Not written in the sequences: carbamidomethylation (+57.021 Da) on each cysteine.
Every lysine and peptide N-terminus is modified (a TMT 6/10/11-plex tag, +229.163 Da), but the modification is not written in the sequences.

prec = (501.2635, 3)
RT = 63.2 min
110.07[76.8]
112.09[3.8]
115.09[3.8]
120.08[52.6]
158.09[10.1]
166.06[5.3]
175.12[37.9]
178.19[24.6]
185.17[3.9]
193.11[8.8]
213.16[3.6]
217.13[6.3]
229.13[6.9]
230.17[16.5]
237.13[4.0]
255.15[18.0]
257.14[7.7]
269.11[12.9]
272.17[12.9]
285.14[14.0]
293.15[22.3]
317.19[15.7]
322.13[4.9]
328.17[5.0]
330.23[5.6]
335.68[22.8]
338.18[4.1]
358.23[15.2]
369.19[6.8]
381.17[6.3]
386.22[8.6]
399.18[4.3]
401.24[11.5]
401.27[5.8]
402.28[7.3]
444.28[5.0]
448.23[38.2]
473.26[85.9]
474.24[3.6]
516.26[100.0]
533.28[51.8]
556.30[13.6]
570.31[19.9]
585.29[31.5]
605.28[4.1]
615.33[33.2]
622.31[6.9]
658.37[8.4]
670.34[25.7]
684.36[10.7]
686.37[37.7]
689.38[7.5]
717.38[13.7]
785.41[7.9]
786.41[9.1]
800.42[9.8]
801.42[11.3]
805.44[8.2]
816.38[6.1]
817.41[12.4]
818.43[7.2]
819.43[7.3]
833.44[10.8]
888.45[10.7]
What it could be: {"QDPFTVHMAAR": "very strong"}
Chemical formula: C63[13C]4H105N18[15N]O18S; Mass error: -1.6 ppm; Intensity explained: 49%; Source protein: V-type proton ATPase subunit H (ATP6V1H, Q9UI12); Species: Homo sapiens; Stretches of unproven order: none
Annotated peaks: 110.07 imm. H; 112.09 imm. R-NH3; 120.08 imm. F; 158.09 y1-NH3; 175.12 y1; 229.13 y2-NH3; 230.17 intact tag; 237.13 internal-VH; 269.11 internal-HM; 293.15 y5++; 317.19 y3; 330.23 a1; 338.18 internal-TVH; 358.23 b1; 448.23 y4; 473.26 b2; 570.31 b3; 585.29 y5; 684.36 y6; 689.38 a4; 717.38 b4; 785.41 y7; 800.42 b5-H2O; 818.43 b5; 819.43 b5 isotope
Another precursor seems to contribute: GNDVAFHFNPR (3+), giving 272.17 y2; 386.22 y3; 401.24 b2; 516.26 b3; 533.28 y4; 615.33 b4; 670.34 y5; 686.37 b5; 817.41 y6; 833.44 b6; 888.45 y7

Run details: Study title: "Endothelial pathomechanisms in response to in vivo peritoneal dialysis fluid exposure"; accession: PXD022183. The sample under study is from Homo sapiens. Proteins were cut into peptides with trypsin. Acquisition: HCD on Q Exactive.